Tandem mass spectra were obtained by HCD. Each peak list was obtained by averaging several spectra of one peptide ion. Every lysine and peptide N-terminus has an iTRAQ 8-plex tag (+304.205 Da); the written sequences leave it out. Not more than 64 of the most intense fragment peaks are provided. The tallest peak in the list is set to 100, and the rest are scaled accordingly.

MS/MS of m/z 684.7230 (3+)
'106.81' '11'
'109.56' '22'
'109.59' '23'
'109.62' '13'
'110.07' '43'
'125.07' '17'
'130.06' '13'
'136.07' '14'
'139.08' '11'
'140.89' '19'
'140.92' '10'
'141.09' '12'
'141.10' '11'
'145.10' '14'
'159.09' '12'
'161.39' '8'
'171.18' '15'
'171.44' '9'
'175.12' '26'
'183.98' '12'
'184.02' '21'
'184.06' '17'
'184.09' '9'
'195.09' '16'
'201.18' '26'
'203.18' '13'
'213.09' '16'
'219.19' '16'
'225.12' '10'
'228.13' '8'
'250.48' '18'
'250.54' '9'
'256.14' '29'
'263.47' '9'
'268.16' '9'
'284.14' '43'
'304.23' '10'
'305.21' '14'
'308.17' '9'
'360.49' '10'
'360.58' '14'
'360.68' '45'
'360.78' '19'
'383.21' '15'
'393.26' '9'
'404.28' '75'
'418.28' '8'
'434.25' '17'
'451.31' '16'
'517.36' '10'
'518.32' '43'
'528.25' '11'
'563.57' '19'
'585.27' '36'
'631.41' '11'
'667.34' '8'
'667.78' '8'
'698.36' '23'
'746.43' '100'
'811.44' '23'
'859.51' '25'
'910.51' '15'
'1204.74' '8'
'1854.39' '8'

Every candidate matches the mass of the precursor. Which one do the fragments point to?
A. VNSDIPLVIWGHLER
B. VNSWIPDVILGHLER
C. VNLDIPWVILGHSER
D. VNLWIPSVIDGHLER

VNLDIPWVILGHSER, listed as C. b and y ions that find a matching peak: 4 for A, 3 for B, 11 for C and 4 for D.

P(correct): 0.99
Fragment assignments:
m/z 175.12: y1
m/z 528.25: y4
m/z 585.27: y5
m/z 698.36: y6
m/z 811.44: y7
m/z 910.51: y8
m/z 404.28: b1
m/z 518.32: b2
m/z 631.41: b3
m/z 746.43: b4
m/z 859.51: b5
m/z 284.14: y5-18^2+
m/z 195.09: GH internal
m/z 228.13: NL internal
m/z 308.17: LGH internal
m/z 383.21: PWV internal
m/z 110.07: imm(H)
m/z 159.09: imm(W)
m/z 305.21: intact tag